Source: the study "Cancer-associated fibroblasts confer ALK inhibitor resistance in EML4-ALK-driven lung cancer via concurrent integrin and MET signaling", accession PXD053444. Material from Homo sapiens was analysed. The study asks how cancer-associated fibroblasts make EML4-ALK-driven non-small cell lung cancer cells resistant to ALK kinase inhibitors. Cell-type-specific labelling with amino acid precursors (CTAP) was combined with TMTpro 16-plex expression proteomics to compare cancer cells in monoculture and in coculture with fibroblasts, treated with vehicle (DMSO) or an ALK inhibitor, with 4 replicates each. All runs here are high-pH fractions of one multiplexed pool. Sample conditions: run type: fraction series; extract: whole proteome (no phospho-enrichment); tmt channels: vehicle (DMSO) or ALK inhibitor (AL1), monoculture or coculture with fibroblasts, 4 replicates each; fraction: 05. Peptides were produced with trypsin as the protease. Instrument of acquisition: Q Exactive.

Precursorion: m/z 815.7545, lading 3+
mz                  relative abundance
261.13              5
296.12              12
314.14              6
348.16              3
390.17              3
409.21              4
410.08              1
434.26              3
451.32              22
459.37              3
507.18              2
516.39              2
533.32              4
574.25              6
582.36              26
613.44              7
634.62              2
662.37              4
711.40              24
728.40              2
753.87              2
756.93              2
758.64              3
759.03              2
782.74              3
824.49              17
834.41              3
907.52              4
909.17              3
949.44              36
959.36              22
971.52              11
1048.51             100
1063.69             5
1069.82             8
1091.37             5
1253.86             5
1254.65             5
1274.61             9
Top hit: (+304.21)-EVEGDDVPESIM(+15.99)LEMK(+304.21)
Posterior probability: 0.99
Close rivals: n/a
Molecular formula: C92[13C]14H175N19[15N]4O37S2; Theoretical neutral mass: 2444.2312 Da; Matched intensity: 77%; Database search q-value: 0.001; Protein: Heterogeneous nuclear ribonucleoprotein U-like protein 2 (HNRNPUL2, Q1KMD3); Residues the ladder does not order: G4-D5, P8-E9, S10-I11
Peak identities:
* 261.13 = IM(+15.99) internal
* 296.12 = PES-H2O internal
* 314.14 = PES internal
* 348.16 = SIM(+15.99) internal
* 390.17 = M(+15.99)LE internal
* 434.26 = b1
* 451.32 = y1
* 533.32 = b2
* 574.25 = PESIM(+15.99) internal
* 582.36 = y2
* 662.37 = b3
* 711.40 = y3
* 824.49 = y4
* 834.41 = b5
* 907.52 = y5-CH4SO
* 949.44 = b6
* 971.52 = y5
* 1048.51 = b7
* 1274.61 = b9